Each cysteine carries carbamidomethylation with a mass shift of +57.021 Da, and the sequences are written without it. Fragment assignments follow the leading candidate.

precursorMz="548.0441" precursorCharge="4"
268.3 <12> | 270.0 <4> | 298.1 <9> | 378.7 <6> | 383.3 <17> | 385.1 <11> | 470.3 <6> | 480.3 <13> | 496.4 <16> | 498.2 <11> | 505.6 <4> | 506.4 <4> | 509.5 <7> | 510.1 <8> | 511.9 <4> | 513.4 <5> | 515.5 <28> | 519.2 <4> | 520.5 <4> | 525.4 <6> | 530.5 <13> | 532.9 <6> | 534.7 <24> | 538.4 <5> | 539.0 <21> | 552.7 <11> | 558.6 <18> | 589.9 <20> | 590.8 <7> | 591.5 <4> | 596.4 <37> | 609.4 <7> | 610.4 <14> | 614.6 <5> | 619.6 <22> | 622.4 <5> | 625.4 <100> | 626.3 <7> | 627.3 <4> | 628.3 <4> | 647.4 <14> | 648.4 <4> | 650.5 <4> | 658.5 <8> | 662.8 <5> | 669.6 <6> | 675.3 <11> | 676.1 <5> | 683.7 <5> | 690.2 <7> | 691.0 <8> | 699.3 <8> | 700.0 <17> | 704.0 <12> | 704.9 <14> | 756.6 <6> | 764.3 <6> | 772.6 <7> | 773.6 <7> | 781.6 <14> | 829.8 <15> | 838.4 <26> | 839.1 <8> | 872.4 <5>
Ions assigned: 268.3 y2, 383.3 y3, 496.4 y4, 610.4 y5, 589.9 y10++, 647.4 y11++, 704.9 y12++, 596.4 y15+++, 625.4 y16+++, 534.7 b9++, 298.1 b2-H2O, 498.2 b4-H2O, 700.0 b12-H2O++, 781.6 b13-H2O++ or b6
Putative peptide: EWSLEK(+8.01)DDGK(+8.01)LVYNIDLK(+8.01)
Confidence in the match: 99%
Modified residues: a heavy SILAC label on K6, a heavy SILAC label on K10 and a heavy SILAC label on K18
Molecular formula: C80[13C]18H153N17[15N]6O32
Calculated monoisotopic mass: 2188.1478 Da
Precursor error: -0.2 ppm
Matched intensity: 44%
Bonds covered: 10 of 17
From protein: Uncharacterized protein (NWMN_0364, A0A0H3K685)
Location: 149-166
Species: Staphylococcus aureus
Order not shown by the fragments: E1-W2, L4-K6, K10-Y13, L17-K18

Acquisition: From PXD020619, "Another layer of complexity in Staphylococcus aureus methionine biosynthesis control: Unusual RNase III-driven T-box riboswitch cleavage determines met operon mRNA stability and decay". Species of origin: Staphylococcus aureus subsp. aureus str. Newman. The protease here was trypsin. Frag. method: CID. Low-resolution MS/MS; allow 0.5 m/z on fragment masses.